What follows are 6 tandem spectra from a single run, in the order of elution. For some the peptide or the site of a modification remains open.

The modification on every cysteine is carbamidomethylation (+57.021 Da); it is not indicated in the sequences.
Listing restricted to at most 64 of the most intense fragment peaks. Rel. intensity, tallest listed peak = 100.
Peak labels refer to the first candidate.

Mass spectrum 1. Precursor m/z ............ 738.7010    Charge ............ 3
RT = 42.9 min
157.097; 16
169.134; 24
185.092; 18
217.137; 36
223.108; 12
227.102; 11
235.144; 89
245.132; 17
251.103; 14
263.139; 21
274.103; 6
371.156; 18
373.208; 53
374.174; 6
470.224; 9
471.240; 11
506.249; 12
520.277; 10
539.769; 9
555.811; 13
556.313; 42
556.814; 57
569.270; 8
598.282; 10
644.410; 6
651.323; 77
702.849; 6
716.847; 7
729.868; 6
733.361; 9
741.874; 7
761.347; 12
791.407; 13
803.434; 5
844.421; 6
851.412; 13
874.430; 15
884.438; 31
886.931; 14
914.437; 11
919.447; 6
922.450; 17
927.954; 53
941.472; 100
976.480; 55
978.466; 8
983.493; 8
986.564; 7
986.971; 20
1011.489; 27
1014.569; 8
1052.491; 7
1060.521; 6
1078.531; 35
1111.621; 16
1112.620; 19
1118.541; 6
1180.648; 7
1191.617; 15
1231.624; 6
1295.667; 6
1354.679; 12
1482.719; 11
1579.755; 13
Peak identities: 373.208 [y3 +PEK] | 520.277 [y4 +F] | 844.421 [y8] | 941.472 [y9 +P] | 471.240 [y9 2+] | 1078.531 [y10 +H] | 539.769 [y10 2+] | 1191.617 [y11 +L] | 1354.679 [y12 +Y] | 741.874 [y13 2+ +Q] | 791.407 [y14 2+ +V] | 884.438 [y16 2+ +GE] | 927.954 [y17 2+ +S] | 976.480 [y18 2+ +P] | 651.323 [y18 3+] | 263.139 [b2 +VY] | 1060.521 [y10-H2O] | 733.361 [y13-NH3 2+] | 919.447 [y17-NH3 2+] | 1118.541 [b10-H2O] | 761.347 [b14-NH3 2+] | 235.144 [a2] | 157.097 [int GV] | 185.092 [int PS] | 227.102 [int PE] | 274.103 [int SGE] | 371.156 [int PSGE] | 470.224 [int PSGEV] | 569.270 [int PAD[Dehydrated]GVF] | 598.282 [int PSGEVQ]
Peptide call: VYPSGEVQYLHPAD[Dehydrated]GVFPEK
Probability correct: 0.85
Competing matches: other, 0.15

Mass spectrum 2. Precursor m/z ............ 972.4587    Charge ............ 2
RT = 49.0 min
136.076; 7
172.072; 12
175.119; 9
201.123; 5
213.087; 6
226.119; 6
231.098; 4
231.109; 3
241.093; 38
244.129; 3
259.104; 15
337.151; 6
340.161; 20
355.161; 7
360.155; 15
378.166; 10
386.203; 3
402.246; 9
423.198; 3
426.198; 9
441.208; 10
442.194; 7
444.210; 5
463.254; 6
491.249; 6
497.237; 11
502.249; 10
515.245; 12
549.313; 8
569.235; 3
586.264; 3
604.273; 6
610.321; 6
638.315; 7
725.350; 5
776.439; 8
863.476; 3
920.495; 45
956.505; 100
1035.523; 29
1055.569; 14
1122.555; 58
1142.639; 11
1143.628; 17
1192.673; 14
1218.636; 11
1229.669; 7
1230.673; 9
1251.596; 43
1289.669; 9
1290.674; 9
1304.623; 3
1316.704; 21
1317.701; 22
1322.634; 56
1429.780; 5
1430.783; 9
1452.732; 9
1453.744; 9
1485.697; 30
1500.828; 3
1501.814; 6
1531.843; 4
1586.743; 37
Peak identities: 175.119 [y1 +R] | 402.246 [y4 +GGL] | 549.313 [y5 +F] | 776.439 [y8 +GGL] | 863.476 [y9 +S] | 920.495 [y10 +G] | 1035.523 [y11 +N[Deamidated]] | 1122.555 [y12 +S] | 1251.596 [y13 +E] | 1322.634 [y14 +A] | 1485.697 [y15 +Y] | 1586.743 [y16 +T] | 172.072 [b2 +NG] | 259.104 [b3 +S] | 1304.623 [y14-H2O] | 241.093 [b3-H2O] | 340.161 [b4-H2O] | 441.208 [b5-H2O] | 442.194 [b5-NH3] | 604.273 [b6-H2O] | 231.109 [a3] | 201.123 [int VT] | 226.119 [int GSV-H2O] | 244.129 [int GSV] | 136.076 [immonium Y]
Peptide call: NGSVTYAESN[Deamidated]GSGGLFGGLR
Probability correct: 0.99
Competing matches: none in contention

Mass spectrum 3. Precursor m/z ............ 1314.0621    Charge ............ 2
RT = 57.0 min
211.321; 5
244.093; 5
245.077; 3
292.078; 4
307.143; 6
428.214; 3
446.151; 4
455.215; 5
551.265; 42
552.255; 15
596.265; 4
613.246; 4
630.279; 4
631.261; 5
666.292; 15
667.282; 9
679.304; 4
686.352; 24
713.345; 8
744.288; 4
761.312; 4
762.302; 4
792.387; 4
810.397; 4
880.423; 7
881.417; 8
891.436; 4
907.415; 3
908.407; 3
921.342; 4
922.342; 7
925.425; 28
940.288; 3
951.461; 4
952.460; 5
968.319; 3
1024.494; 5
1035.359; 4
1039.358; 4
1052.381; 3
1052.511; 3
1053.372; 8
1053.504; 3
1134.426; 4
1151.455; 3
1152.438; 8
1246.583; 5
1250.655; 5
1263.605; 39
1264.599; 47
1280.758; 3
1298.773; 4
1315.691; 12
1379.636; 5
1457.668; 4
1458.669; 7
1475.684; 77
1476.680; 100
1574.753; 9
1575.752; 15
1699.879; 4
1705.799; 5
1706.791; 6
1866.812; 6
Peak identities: 307.143 [y2 +CK] | 551.265 [y4 +PF] | 666.292 [y5 +D] | 880.423 [y7 +TI] | 951.461 [y8 +A] | 1052.511 [y9 +T] | 1264.599 [y11 +PN[Deamidated]] | 1379.636 [y12 +D] | 1476.680 [y13 +P] | 1575.752 [y14 +V] | 1706.791 [y15 +M] | 1866.812 [y16 +C] | 428.214 [b4] | 630.279 [b6 +SD] | 761.312 [b7 +M] | 921.342 [b8 +C] | 1052.381 [b9 +M] | 1151.455 [b10 +V] | 1246.583 [y11-H2O] | 1458.669 [y13-H2O] | 613.246 [b6-NH3] | 744.288 [b7-NH3] | 1035.359 [b9-NH3] | 1134.426 [b10-NH3] | 244.093 [int NE] | 292.078 [int MC] | 446.151 [int NESD]
Peptide call: AINESDMCMVPDPN[Deamidated]TATIDPFCK
Probability correct: 0.20
Competing matches: AIN[Deamidated]ESDMCMVPDPNTATIDPFCK, 0.15; other, 0.65

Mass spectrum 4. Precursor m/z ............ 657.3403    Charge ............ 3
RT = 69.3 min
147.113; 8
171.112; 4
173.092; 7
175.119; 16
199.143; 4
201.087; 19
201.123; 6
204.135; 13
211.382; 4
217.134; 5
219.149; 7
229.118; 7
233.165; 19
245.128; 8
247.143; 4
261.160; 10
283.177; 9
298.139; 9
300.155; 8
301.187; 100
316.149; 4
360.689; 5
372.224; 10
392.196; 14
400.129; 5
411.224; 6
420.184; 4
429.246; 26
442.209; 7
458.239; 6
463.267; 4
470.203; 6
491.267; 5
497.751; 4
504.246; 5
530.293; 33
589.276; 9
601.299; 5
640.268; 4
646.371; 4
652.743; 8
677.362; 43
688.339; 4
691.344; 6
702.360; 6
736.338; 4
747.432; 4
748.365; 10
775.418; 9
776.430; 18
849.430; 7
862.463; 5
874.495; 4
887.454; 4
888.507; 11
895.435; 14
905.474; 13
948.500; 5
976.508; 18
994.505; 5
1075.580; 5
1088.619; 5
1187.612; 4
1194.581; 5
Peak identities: 147.113 [y1 +K] | 204.135 [y2 +G] | 301.187 [y3 +P] | 372.224 [y4 +A] | 429.246 [y5 +G] | 530.293 [y6 +T] | 677.362 [y7 +F] | 776.430 [y8 +V] | 905.474 [y9 +E] | 976.508 [y10 +A] | 1075.580 [y11 +V] | 261.160 [b2 +FL] | 504.246 [b4 +S[Formyl]Q] | 601.299 [b5 +P] | 748.365 [b6 +F] | 895.435 [b7 +F] | 994.505 [b8 +V] | 1194.581 [b10 +AE] | 283.177 [y3-H2O] | 887.454 [y9-H2O] | 233.165 [a2] | 171.112 [int VA] | 173.092 [int AE-CO] | 201.087 [int AE] | 201.123 [int LS[Formyl]-CO] | 217.134 [int PF-CO] | 219.149 [int FV-CO] | 229.118 [int LS[Formyl]] | 245.128 [int PF] | 247.143 [int FV] | 300.155 [int VAE] | 392.196 [int PFF] | 491.267 [int PFFV] | 691.344 [int PFFVAE]
Peptide call: FLS[Formyl]QPFFVAEVFTGAPGK
Probability correct: 0.80
Competing matches: [Formyl]-FLSQPFFVAEVFTGAPGK, 0.05; other, 0.15

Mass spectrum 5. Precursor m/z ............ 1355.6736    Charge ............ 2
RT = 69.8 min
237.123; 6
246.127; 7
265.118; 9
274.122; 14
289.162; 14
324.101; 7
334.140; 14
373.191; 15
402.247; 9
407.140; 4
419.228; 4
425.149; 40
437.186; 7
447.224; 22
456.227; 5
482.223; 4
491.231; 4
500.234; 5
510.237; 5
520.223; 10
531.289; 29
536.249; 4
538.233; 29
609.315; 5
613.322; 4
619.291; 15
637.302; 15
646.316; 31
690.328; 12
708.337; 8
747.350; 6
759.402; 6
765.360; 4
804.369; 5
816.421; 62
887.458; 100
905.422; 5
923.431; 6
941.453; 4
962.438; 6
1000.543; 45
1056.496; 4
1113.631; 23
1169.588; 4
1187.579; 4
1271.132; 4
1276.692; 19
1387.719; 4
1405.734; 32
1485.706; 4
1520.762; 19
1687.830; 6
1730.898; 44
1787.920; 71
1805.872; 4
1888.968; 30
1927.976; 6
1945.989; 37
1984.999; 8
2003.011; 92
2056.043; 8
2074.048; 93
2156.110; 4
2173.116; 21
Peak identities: 289.162 [y2 +NR] | 402.247 [y3 +I] | 531.289 [y4 +E] | 646.316 [y5 +D] | 759.402 [y6 +I] | 816.421 [y7 +G] | 887.458 [y8 +A] | 1000.543 [y9 +I] | 1113.631 [y10 +L] | 1276.692 [y11 +Y] | 1405.734 [y12 +E] | 1520.762 [y13 +D] | 1730.898 [y15 +PL] | 1787.920 [y16 +G] | 1888.968 [y17 +T] | 1945.989 [y18 +G] | 2003.011 [y19 +G] | 2074.048 [y20 +A] | 2173.116 [y21 +V] | 265.118 [b2 +TY] | 425.149 [b3 +C] | 538.233 [b4 +L] | 637.302 [b5 +V] | 708.337 [b6 +A] | 765.360 [b7 +G] | 923.431 [b9 +GT] | 1387.719 [y12-H2O] | 1927.976 [y18-H2O] | 1984.999 [y19-H2O] | 2056.043 [y20-H2O] | 407.140 [b3-H2O] | 520.223 [b4-H2O] | 619.291 [b5-H2O] | 690.328 [b6-H2O] | 747.350 [b7-H2O] | 804.369 [b8-H2O] | 905.422 [b9-H2O] | 962.438 [b10-H2O] | 1805.872 [b17-H2O] | 237.123 [a2] | 510.237 [a4] | 246.127 [int CL-CO] | 274.122 [int CL] | 324.101 [int YC] | 373.191 [int CLV] | 437.186 [int YCL]
Peptide call: TYCLVAGGTGPLDEYLIAGIDEINR
Probability correct: 0.99
Competing matches: none in contention

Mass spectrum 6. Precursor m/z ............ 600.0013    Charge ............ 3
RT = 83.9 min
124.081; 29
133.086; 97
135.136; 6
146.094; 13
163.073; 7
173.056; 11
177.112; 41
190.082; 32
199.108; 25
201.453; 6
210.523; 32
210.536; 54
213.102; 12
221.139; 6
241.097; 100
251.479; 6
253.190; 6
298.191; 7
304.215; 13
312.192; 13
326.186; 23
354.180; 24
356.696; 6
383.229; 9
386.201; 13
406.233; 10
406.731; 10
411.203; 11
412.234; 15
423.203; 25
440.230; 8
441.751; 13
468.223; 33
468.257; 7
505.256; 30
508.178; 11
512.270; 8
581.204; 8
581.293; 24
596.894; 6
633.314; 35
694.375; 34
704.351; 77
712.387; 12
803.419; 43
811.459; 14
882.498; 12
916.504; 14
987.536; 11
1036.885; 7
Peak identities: 505.256 [y4] | 633.314 [y5 +Q] | 704.351 [y6 +A] | 803.419 [y7 +V] | 916.504 [y8 +I] | 987.536 [y9 +A] | 199.108 [b2 +[Delta:H(2)C(2)]-TA] | 312.192 [b3 +I] | 383.229 [b4 +A] | 512.270 [b5 +E] | 712.387 [b7 +SL] | 811.459 [b8 +V] | 882.498 [b9 +A] | 581.293 [b6-H2O] | 694.375 [b7-H2O]
Peptide call: [Delta:H(2)C(2)]-TAIAESLVAIVAQGLCR
Probability correct: 0.55
Competing matches: other, 0.45

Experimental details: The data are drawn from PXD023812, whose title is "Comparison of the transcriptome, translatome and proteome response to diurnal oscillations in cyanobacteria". Source organism: Synechocystis sp. PCC 6803 substr. GT-I. Bead-beating lysis in 8 M urea/TEAB, DTT/CAA reduction-alkylation, Lys-C then trypsin digestion, C18 Sep-Pak cleanup; nanoLC on 50 cm C18 column, 90 min gradient, Q Exactive HF data-dependent Top 8 acquisition. Experimental condition: strain: PCC 6803 substrain GT-I; material: cells; medium: BG-11; setting: turbidostat photobioreactor, artificial day-night light regime, 7% CO2. For digestion, trypsin was used. The instrument was Q Exactive HF, and the fragmentation method was HCD.